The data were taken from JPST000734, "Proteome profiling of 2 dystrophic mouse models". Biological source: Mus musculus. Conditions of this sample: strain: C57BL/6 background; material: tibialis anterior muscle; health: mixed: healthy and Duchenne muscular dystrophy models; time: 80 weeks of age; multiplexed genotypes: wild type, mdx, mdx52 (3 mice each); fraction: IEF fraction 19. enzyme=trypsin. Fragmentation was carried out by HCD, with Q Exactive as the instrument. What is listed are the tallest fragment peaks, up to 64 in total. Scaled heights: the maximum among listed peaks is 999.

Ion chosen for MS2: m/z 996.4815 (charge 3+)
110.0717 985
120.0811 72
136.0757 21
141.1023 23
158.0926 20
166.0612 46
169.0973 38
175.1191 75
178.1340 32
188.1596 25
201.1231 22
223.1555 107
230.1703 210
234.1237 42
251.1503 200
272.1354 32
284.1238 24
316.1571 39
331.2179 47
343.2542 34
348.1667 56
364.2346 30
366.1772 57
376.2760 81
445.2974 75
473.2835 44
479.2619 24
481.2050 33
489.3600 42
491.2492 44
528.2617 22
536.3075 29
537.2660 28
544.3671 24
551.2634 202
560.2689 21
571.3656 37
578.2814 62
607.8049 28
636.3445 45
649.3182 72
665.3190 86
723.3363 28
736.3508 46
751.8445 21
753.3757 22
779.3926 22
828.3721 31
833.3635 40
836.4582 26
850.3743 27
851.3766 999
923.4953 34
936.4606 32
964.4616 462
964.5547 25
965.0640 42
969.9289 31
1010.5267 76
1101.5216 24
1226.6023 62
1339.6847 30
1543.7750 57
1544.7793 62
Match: [TMT6plex]-TC[Carbamidomethyl]SASDIHIDN[Deamidated]GFLSESSSIYALNR
How sure: high
Theoretical neutral mass: 2986.4181 Da | Precursor error: +1.5 ppm | Backbone bonds with an ion: 19 of 24 | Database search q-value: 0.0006 | Protein match: Complement factor H (Cfh, P06909)
Identified fragments:
mz,ion
175.1191,y1
473.2835,y4
636.3445,y5
836.4582,y7
923.4953,y8
1010.5267,y9
1226.6023,y11
1339.6847,y12
1543.7750,y14
331.2179,b1
491.2492,b2
578.2814,b3
649.3182,b4
736.3508,b5
851.3766,b6
964.4616,b7
1101.5216,b8
551.2634,b8++
607.8049,b9++
665.3190,b10++
158.0926,y1-NH3
272.1354,y2-NH3
560.2689,b3-H2O
833.3635,b6-H2O
936.4606,a7
201.1231,int. LS
223.1555,int. IH-CO
251.1503,int. IH
364.2346,int. IHI
366.1772,int. DIH
479.2619,int. DIHI
481.2050,int. HIDN[Deamidated]
110.0717,immonium H
120.0811,immonium F
136.0757,immonium Y
230.1703,whole tag
1544.7793,y14 M+1